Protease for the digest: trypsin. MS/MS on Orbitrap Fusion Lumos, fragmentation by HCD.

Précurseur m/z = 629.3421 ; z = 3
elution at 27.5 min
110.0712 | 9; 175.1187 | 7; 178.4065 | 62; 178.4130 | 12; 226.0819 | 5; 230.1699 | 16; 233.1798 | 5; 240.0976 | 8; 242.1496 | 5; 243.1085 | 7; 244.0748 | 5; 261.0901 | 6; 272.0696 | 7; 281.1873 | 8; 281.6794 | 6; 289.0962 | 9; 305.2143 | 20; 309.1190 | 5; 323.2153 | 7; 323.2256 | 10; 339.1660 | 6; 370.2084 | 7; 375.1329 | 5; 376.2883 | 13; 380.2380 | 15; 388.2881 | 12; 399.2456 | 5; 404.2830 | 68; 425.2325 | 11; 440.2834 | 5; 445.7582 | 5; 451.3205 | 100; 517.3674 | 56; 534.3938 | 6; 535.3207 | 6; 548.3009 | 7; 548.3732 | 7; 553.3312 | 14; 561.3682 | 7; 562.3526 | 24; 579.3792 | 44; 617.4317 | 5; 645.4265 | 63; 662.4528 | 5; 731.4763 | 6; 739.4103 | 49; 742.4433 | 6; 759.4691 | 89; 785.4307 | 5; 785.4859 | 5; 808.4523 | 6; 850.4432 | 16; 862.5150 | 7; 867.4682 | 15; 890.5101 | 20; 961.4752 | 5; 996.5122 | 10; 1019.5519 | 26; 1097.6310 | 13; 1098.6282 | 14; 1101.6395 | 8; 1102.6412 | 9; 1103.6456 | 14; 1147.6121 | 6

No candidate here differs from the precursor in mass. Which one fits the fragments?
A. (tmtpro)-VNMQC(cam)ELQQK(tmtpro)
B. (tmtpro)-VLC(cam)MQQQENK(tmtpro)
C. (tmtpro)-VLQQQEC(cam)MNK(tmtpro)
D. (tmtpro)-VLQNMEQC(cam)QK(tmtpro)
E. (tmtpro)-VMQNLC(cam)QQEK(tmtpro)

Option: D; peptide: (tmtpro)-VLQNMEQC(cam)QK(tmtpro).

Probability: 99%
Marked peaks:
| m/z | ion |
|---|---|
| 451.3205 | y1 |
| 579.3792 | y2 |
| 739.4103 | y3 |
| 370.2084 | y3++ |
| 867.4682 | y4 |
| 996.5122 | y5 |
| 404.2830 | b1 |
| 517.3674 | b2 |
| 645.4265 | b3 |
| 759.4691 | b4 |
| 890.5101 | b5 |
| 1019.5519 | b6 |
| 1147.6121 | b7 |
| 561.3682 | y2-H2O |
| 562.3526 | y2-NH3 |
| 281.6794 | y2-NH3++ |
| 850.4432 | y4-NH3 |
| 742.4433 | b4-NH3 |
| 376.2883 | a1 |
| 617.4317 | a3 |
| 731.4763 | a4 |
| 862.5150 | a5 |
| 242.1496 | int. LQ |
| 243.1085 | int. QN |
| 261.0901 | int. ME |
| 289.0962 | int. QC(cam) |
| 375.1329 | int. NME |
| 305.2143 | intact tag |